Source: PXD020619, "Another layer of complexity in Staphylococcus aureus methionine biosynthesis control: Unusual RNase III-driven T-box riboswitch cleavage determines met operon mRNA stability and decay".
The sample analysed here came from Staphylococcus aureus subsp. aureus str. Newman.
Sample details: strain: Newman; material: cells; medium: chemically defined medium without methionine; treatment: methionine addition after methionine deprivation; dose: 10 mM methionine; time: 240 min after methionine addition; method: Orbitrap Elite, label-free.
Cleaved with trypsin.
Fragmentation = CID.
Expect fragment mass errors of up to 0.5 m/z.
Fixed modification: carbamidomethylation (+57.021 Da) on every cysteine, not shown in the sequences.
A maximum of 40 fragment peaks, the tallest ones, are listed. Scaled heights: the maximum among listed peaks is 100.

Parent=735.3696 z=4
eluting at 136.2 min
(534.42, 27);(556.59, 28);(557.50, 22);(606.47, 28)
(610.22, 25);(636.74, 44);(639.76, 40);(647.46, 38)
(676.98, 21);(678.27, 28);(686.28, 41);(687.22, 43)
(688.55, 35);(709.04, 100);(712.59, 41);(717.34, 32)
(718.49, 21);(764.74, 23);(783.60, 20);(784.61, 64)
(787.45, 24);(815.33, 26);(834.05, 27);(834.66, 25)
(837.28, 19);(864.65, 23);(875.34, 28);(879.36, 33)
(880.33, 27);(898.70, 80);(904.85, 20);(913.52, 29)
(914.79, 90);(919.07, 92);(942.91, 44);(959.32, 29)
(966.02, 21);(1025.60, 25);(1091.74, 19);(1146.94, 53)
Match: IAMDDLKNELEVINEGHQIELMDLR [highly likely]
Modified residues: none
Theoretical neutral mass: 2937.4576 Da
Neutral mass: 2937.449 Da
Peak labels: [(534.42, "y4"), (647.46, "y5"), (606.47, "y10 2+"), (784.61, "y13 2+"), (834.05, "y14 2+"), (556.59, "y14 3+"), (898.70, "y15 2+"), (875.34, "y22 3+"), (919.07, "y23 3+"), (942.91, "y24 3+"), (787.45, "b7"), (636.74, "b11 2+"), (686.28, "b12 2+"), (864.65, "b15 2+"), (1025.60, "b18 2+"), (1146.94, "b20 2+")]